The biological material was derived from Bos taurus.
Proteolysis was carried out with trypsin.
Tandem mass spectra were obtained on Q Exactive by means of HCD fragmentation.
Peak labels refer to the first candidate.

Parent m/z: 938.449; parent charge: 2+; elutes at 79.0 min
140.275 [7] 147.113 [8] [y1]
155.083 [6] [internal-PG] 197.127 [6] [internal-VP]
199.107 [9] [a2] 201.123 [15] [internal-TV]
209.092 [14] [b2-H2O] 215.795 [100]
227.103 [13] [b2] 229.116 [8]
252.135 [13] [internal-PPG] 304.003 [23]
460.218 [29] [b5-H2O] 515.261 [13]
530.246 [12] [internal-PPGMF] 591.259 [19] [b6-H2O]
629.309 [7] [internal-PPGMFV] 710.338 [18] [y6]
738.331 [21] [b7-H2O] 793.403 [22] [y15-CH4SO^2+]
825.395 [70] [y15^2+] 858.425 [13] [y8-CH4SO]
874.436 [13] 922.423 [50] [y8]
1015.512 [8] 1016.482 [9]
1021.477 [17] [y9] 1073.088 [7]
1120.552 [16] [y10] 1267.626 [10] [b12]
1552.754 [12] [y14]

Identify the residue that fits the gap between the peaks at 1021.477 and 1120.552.
Difference 99.075, in line with valine (V) (residue mass 99.068).

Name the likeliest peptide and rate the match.
EPPPGMFVVPDTVDM(ox)TK, probability 0.99

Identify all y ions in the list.
y1, y6, y8, y9, y10, y14 and y15.

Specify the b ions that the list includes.
b2 and b12.

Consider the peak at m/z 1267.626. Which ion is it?
The peak at m/z 1267.626 is the ion b12, which here means the first 12 residues (EPPPGMFVVPDT), charge 1+.